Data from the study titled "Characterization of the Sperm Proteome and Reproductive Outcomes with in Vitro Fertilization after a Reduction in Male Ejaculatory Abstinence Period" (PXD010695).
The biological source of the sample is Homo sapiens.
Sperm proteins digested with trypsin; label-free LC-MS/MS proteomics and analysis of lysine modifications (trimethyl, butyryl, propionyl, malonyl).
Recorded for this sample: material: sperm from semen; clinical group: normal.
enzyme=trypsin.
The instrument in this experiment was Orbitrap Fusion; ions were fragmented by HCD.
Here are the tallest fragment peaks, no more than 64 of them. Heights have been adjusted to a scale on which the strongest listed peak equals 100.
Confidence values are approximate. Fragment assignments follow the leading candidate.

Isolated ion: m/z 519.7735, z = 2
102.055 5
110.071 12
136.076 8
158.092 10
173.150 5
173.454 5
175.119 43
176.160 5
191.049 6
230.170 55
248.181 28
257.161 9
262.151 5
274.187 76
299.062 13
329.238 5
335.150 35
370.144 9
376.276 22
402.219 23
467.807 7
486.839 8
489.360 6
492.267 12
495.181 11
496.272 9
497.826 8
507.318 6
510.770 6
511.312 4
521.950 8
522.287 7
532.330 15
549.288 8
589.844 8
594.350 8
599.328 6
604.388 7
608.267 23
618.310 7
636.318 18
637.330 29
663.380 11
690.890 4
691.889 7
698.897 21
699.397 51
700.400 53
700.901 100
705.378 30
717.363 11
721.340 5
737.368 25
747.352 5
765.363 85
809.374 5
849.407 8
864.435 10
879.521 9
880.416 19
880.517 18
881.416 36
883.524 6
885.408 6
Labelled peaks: [(175.119, "y1"), (274.187, "y2"), (637.330, "y5"), (402.219, "b2"), (549.288, "b3"), (636.318, "b4"), (765.363, "b5"), (864.435, "b6"), (158.092, "y1-17"), (257.161, "y2-17"), (618.310, "b4-18"), (747.352, "b5-18"), (737.368, "a5"), (510.770, "precursor-18^2"), (102.055, "immonium E"), (230.170, "whole tag")]
Putative IDs:
  (tmt)-GDFSEVR (confidence 0.99)
Modifications: a TMT 6/10/11-plex tag on the N-terminus
Elemental formula: C42[13C]4H72N11[15N]O15
Theoretical neutral mass: 1037.5345 Da
Bonds covered: 5 of 6
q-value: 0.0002
Source protein: Protein adenylyltransferase SelO, mitochondrial (SELENOO, Q9BVL4)
Location: 611-617
Protein's organism: Homo sapiens
Precursor neutral mass: 1037.532 Da